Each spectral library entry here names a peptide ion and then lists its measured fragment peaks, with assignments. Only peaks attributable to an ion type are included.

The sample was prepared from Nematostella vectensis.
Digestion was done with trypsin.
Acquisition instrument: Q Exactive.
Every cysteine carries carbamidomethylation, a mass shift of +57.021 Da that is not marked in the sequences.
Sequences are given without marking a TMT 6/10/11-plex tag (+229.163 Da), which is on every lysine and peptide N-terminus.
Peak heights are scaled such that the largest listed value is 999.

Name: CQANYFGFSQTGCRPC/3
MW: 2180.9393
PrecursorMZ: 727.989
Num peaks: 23
101.071 69 imm. Q
120.081 999 imm. F
133.043 69 imm. C(cam)
136.075 558 imm. Y
216.097 64 int(SQ)
230.169 624 intact tag
276.100 221 y2
390.200 71 b1
439.679 65 y7^2
518.258 139 b2
589.296 116 b3
592.230 72 y4
649.252 200 y5
703.338 505 b4
750.299 246 y6
838.407 103 a5
861.330 64 y7-NH3
866.399 426 b5
878.359 79 y7
965.389 141 y8
1013.465 73 b6
1070.491 198 b7
1169.477 129 y10
Estimated confidence: confident